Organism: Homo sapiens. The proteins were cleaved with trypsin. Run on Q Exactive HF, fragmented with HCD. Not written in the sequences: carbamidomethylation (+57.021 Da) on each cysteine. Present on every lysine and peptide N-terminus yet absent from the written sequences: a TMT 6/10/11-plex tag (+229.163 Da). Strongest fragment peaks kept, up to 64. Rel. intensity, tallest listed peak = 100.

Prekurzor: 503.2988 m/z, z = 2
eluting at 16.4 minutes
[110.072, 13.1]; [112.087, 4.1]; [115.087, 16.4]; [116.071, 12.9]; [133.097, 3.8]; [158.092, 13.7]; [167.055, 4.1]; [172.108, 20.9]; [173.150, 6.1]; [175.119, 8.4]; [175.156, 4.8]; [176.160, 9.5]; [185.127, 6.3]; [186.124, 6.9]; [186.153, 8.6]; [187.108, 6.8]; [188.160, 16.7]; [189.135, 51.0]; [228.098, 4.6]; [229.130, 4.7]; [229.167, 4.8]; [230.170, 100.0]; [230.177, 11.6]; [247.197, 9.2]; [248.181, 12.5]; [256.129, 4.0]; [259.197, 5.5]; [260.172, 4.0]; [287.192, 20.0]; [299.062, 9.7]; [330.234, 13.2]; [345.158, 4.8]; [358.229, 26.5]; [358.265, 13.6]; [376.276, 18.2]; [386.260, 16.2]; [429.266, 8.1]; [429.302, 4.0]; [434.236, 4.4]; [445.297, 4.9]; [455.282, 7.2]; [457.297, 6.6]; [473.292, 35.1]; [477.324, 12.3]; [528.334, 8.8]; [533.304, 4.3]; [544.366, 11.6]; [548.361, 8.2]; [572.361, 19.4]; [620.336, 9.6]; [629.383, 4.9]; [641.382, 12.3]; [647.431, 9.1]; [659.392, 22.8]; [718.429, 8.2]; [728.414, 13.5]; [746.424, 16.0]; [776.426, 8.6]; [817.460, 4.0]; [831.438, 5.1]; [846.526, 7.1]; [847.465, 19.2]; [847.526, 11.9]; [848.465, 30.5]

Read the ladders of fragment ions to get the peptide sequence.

Precursor m/z 503.2988, charge 2+, neutral mass 1004.583 Da.

y series | from C-terminus | start H2O + H+ (19.018):
y(n) 189.135: +170.117 = a mass that would fit A + V, or G + L/I
y(n) 260.172: +71.037 = A
y(n) 434.236: +174.064 = maybe S + S
y(n) 533.304: +99.068 = V
y(n) 620.336: +87.032 = S
MH+ exceeds the last y ion by 385.25, corresponding to a mass that would fit R, or G + V, after taking off the terminal +229.16

Here is the b series, read from the N-terminus and starting from a proton (1.007):
b1 287.192: +286.185 = G with the terminal +229.16
b2 386.260: +99.068 = V
b3 473.292: +87.032 = S
b4 572.361: +99.069 = V
b5 659.392: +87.031 = S
b6 746.424: +87.032 = S
b7 817.460: +71.036 = A
Interval from the last b ion to the full peptide (MH+ less H2O): 170.12 = a mass that would fit A + V, or G + L/I

Combined: GVSVSSA<gap 170.117>. These steps give only the mass of each gap.

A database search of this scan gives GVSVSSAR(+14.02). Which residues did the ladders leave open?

R(+14.02) accounts for the 170.117 gap (calc. 170.117).
The peptide's calculated mass is 1004.582 Da.

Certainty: 0.90
Peaks accounted for: 189.135 -> y(1) +R(+14.02), 260.172 -> y(2) +A, 434.236 -> y(4) +SS, 533.304 -> y(5) +V, 620.336 -> y(6) +S, 287.192 -> b(1) +G, 386.260 -> b(2) +V, 473.292 -> b(3) +S, 572.361 -> b(4) +V, 659.392 -> b(5) +S, 746.424 -> b(6) +S, 817.460 -> b(7) +A, 172.108 -> y(1)-NH3, 455.282 -> b(3)-H2O, 641.382 -> b(5)-H2O, 728.414 -> b(6)-H2O, 259.197 -> a(1), 358.265 -> a(2), 445.297 -> a(3), 544.366 -> a(4), 718.429 -> a(6), 230.170 -> intact tag